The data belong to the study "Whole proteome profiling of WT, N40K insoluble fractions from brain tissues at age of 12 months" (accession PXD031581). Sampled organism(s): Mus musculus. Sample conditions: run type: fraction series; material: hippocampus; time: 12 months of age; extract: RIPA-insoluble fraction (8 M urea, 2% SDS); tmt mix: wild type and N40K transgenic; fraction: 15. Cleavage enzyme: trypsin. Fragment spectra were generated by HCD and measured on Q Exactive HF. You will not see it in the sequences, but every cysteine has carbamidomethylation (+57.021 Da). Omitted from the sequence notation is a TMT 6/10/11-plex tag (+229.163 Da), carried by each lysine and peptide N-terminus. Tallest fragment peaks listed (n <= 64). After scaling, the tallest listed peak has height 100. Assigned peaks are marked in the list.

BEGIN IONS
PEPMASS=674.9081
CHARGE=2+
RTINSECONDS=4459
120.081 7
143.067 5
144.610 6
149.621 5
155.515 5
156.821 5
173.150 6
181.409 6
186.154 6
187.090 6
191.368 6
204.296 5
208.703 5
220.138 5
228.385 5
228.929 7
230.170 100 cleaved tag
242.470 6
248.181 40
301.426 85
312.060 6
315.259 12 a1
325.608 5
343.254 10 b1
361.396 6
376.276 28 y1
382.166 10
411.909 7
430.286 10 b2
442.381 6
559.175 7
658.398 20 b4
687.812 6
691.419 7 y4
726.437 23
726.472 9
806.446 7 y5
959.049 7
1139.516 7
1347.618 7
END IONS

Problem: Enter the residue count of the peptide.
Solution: Residue count: 8.

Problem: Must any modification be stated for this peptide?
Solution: No modifications to list.

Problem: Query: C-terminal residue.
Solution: It is lysine (K).

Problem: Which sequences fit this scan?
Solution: {"LSIDLSDK": "99%"}

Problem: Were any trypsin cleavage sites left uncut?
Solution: No missed sites.

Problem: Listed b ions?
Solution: b1, b2 and b4.

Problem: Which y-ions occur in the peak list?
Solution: y1, y4 and y5.

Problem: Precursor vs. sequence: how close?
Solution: The calculated value is m/z 674.9080, and the resulting error is +0.1 ppm.